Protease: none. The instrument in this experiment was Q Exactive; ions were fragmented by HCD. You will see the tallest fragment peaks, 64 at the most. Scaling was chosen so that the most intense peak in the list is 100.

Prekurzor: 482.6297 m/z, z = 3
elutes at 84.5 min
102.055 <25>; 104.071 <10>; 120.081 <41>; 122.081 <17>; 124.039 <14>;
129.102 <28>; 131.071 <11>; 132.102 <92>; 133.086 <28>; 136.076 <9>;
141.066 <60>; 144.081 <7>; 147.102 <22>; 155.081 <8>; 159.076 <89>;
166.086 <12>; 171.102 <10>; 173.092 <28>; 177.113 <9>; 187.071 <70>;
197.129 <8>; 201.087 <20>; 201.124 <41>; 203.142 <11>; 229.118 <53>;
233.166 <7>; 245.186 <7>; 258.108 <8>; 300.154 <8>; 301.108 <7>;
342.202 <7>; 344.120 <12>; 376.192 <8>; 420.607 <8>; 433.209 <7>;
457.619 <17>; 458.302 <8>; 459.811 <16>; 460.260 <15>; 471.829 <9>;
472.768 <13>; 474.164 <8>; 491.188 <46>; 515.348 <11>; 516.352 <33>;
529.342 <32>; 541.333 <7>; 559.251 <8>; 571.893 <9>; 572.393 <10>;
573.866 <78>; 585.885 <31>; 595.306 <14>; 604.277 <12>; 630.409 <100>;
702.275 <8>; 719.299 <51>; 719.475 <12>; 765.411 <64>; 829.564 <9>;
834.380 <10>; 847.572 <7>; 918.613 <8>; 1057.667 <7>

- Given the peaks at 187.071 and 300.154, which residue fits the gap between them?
  The match is leucine or isoleucine (L/I): gap 113.083, residue mass 113.084.

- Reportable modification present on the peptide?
  Modifications to report: none.

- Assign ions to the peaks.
  203.142 [y2 +IA], 719.475 [y6], 847.572 [y7 +K], 918.613 [y8 +A], 459.811 [y8^2], 516.352 [y9^2 +L], 573.866 [y10^2 +D], 630.409 [y11^2 +I], 420.607 [y11^3], 187.071 [b2 +GE], 300.154 [b3 +I], 159.076 [a2], 342.202 [internal IDL], 102.055 [imm(E)], 120.081 [imm(F)]

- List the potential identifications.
  GEIDLAKLKKFIA, confident, 99%